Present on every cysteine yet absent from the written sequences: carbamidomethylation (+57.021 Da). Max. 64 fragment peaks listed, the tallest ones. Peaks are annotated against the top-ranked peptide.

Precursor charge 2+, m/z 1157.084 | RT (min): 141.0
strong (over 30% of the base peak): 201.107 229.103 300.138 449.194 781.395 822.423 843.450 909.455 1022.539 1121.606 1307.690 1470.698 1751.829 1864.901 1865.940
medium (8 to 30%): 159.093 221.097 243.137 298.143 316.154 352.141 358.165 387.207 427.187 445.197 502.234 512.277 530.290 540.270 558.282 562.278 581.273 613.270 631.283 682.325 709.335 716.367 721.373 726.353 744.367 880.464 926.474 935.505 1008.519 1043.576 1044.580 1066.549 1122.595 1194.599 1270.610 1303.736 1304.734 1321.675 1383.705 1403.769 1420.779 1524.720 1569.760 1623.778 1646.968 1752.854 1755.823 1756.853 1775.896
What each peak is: 159.093 = W immonium, 221.097 = y2+, 243.137 = b2+, 298.143 = internal DSL-H2O, 300.138 = internal PMA, 316.154 = internal DSL, 352.141 = y3+, 358.165 = b3+, 387.207 = internal SLW, 427.187 = b4-H2O+, 445.197 = b4+, 449.194 = y4+, 502.234 = internal DSLW, 530.290 = a5+, 540.270 = b5-H2O+, 558.282 = b5+, 562.278 = y5+, 716.367 = a6+, 726.353 = b6-H2O+, 744.367 = b6+, 909.455 = y8-NH3+, 926.474 = y8+, 1270.610 = y11+, 1383.705 = y12+, 1470.698 = y13+, 1524.720 = b13+, 1569.760 = y14+, 1623.778 = b14+, 1751.829 = b15+, 1755.823 = y15+
Top candidate: LEDSLWVSLTDQHVQLPMAM
Assignment confidence: 99%
Modifications: none | Matched intensity: 46% | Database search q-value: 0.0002 | Protein's organism: Homo sapiens | Observed mass: 2312.153 Da | Cleavage: one end was not made by the enzyme | Stretches of unproven order: L1-E2, T10-Q12, A19-M20

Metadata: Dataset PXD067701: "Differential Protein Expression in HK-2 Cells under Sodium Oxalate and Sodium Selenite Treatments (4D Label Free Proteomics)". The analysed material came from Homo sapiens. Sample conditions: strain: HK-2; material: cells. Protein digestion was performed with trypsin. The spectra come from Q Exactive, and fragmentation was by HCD.